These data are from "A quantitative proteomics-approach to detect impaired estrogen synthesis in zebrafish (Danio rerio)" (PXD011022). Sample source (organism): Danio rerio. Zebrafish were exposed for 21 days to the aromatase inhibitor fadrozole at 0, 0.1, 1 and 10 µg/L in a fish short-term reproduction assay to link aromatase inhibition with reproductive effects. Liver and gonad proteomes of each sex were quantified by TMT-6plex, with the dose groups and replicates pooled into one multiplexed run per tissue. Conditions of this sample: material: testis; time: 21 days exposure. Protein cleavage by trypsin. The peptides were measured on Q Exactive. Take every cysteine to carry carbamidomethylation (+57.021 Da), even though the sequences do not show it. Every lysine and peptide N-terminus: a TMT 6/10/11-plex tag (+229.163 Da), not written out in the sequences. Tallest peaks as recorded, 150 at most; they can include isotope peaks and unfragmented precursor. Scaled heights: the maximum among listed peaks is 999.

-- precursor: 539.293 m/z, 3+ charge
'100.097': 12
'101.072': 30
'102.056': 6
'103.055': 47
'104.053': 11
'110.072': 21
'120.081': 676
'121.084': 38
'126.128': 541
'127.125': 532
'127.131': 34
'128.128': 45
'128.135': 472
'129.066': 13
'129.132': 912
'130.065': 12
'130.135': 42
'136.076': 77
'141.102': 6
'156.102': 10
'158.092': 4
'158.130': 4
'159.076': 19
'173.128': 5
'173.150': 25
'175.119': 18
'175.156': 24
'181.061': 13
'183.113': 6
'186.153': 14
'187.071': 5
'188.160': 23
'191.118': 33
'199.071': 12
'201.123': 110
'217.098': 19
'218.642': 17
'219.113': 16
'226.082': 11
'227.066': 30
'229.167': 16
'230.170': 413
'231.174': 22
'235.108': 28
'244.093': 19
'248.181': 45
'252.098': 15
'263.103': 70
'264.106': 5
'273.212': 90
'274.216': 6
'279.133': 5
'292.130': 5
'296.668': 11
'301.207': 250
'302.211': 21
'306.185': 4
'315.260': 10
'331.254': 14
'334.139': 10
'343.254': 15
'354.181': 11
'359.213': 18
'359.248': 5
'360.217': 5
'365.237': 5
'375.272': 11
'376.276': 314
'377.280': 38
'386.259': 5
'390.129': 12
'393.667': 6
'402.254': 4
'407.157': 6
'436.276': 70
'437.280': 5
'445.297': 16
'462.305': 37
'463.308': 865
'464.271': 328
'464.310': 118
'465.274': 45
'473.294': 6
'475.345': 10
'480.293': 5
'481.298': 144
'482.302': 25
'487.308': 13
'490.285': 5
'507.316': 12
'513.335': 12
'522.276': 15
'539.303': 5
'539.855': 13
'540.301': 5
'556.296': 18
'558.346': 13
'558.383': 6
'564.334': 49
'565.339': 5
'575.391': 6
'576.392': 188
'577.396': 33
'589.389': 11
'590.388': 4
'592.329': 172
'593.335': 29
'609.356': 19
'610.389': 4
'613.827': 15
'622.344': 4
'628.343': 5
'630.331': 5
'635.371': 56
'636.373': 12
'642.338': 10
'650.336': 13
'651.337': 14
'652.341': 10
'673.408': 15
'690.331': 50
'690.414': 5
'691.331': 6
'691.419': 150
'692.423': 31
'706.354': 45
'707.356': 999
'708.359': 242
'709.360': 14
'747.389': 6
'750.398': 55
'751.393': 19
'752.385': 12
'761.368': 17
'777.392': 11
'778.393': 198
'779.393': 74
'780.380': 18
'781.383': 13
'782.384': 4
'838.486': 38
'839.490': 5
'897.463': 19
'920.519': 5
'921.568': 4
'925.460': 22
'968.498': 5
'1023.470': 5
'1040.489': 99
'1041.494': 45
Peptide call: AYQDAFDISK
Match confidence: 0.99
Theoretical neutral mass: 1614.8659 Da
Cleavages seen: 9 of 9
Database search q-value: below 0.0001
Source protein: 14-3-3 protein beta/alpha-B (ywhabb, Q7T356)
Observed mass: 1614.857 Da
Order not shown by the fragments: none
Marked peaks: 376.276 = y1, 463.308 = y2, 576.392 = y3, 691.419 = y4, 838.486 = y5, 301.207 = b1, 464.271 = b2, 592.329 = b3, 707.356 = b4, 778.393 = b5, 925.460 = b6, 1040.489 = b7, 359.248 = y1-NH3, 445.297 = y2-H2O, 558.383 = y3-H2O, 673.408 = y4-H2O, 690.331 = b4-NH3, 761.368 = b5-NH3, 1023.470 = b7-NH3, 273.212 = a1, 436.276 = a2, 564.334 = a3, 750.398 = a5, 897.463 = a6, 159.076 = DA-CO internal, 173.128 = IS-CO internal, 183.113 = IS-H2O internal, 187.071 = DA internal, 191.118 = AF-CO internal, 201.123 = IS internal, 219.113 = AF internal, 235.108 = FD-CO internal, 244.093 = QD internal, 263.103 = FD internal, 292.130 = YQ internal, 334.139 = DAF internal, 407.157 = YQD internal, 101.072 = imm. Q, 120.081 = imm. F, 136.076 = imm. Y, 230.170 = whole tag, 126.128 = reporter ion, 127.125 = reporter ion, 127.131 = reporter ion, 128.128 = reporter ion, 128.135 = reporter ion, 129.132 = reporter ion, 130.135 = reporter ion, 121.084 = imm. F isotope, 231.174 = whole tag isotope, 264.106 = FD internal isotope, 274.216 = a1 isotope, 302.211 = b1 isotope, 377.280 = y1 isotope, 437.280 = a2 isotope, 464.310 = y2 isotope, 465.274 = b2 isotope, 565.339 = a3 isotope, 577.396 = y3 isotope, 593.335 = b3 isotope, 691.331 = b4-NH3 isotope, 692.423 = y4 isotope, 708.359 = b4 isotope, 709.360 = b4 2nd isotope, 779.393 = b5 isotope, 839.490 = y5 isotope, 1041.494 = b7 isotope